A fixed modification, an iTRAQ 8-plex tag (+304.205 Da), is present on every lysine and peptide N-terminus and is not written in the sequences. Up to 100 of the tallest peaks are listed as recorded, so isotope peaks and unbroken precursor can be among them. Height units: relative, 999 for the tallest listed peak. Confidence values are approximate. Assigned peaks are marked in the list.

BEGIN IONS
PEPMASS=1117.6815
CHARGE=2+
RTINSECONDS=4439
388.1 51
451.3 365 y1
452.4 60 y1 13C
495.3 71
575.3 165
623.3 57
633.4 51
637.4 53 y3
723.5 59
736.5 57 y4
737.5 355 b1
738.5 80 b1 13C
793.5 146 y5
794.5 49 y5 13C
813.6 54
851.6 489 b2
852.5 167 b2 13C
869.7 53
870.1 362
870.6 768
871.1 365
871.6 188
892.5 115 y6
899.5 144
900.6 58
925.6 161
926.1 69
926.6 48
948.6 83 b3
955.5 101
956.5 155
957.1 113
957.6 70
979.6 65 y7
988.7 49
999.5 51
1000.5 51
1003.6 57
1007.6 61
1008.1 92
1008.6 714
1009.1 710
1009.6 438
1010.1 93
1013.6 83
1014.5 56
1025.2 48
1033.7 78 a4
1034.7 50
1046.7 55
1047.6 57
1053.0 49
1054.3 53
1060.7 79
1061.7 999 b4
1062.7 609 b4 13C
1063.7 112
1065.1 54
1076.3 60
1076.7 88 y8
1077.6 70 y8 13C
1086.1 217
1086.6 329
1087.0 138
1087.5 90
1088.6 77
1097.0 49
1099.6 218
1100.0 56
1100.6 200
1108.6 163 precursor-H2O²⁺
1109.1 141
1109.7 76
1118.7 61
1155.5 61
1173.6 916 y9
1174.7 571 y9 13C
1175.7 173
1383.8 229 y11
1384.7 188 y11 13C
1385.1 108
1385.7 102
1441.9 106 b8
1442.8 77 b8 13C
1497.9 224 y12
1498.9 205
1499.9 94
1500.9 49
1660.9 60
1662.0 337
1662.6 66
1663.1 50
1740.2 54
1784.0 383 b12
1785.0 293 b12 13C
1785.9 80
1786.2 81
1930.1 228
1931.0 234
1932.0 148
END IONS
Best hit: KNPLPPSVGVADK
Est. probability: 99%
Modifications: only the fixed ones | Chemical formula: C80[13C]21H172N25[15N]3O27 | Calculated mass: 2233.3562 Da | Matched intensity: 41% | Organism: Rattus norvegicus

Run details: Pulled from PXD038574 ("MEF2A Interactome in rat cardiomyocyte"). Sample: Rattus norvegicus. Enzyme used for proteolysis: trypsin. MS2 spectra: CID, acquired on Orbitrap Fusion. Expect fragment mass errors of up to 0.5 m/z.